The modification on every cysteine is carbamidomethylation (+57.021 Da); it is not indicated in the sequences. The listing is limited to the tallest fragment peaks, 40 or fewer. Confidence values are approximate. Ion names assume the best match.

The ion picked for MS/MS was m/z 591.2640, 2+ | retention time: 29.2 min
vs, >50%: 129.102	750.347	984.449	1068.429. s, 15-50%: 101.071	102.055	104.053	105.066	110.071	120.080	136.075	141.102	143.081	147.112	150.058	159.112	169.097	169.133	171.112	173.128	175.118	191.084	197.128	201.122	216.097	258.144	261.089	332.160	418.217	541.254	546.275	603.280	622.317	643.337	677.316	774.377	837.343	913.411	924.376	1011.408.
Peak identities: 101.07 [immonium Q] | 104.05 [immonium M] | 171.11 [b2] | 175.12 [y1] | 258.14 [b3] | 418.22 [y3] | 546.28 [y4] | 677.32 [y5] | 837.34 [y6] | 924.38 [y7] | 1011.41 [y8] | 1068.43 [y9]
Best candidate: IGSSCMQGWR
How sure: confident
Competing matches: none found
Mods: only the fixed ones; Chemical formula: C48H76N16O15S2; Intensity explained: 33%; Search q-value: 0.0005; Measured neutral mass: 1180.513 Da

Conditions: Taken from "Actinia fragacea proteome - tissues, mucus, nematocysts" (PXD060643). The origin of the sample is Actinia fragacea. Sample conditions: extract: SDT buffer protein extract, trypsin digest. Protease for the digest: trypsin. Spectra were acquired on Q Exactive HF.